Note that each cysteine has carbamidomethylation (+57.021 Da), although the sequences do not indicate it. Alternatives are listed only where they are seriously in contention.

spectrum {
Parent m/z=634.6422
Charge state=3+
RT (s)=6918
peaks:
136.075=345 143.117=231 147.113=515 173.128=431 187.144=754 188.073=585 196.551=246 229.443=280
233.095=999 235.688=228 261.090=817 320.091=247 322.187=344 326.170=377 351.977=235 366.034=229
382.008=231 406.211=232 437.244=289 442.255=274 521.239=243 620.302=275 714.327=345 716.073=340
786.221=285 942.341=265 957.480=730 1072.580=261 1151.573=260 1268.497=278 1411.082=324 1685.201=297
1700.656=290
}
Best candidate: METLENNLSHLVDQMK [highly likely]
Modifications: none
Molecular formula: C79H132N22O28S2
Theoretical neutral mass: 1900.9023 Da
Mass error: +1.3 ppm
Matched intensity: 32%
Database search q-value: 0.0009
Source protein: Si:ch211-255i20.3 (si:ch211-255i20.3, A0A671Y344)
Location: 140-155
Taxon: Sparus aurata
Residues whose order the peaks leave open: M1-E2, T3-L8, S9-L11, Q14-M15
Peak labels: 233.095: a2 | 261.090: b2 | 957.480: y8 | 147.113: y1 | 620.302: y5 | 521.239: y4 | 406.211: y3

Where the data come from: Derived from Sparus aurata. Digest: trypsin. Instrument: Q Exactive.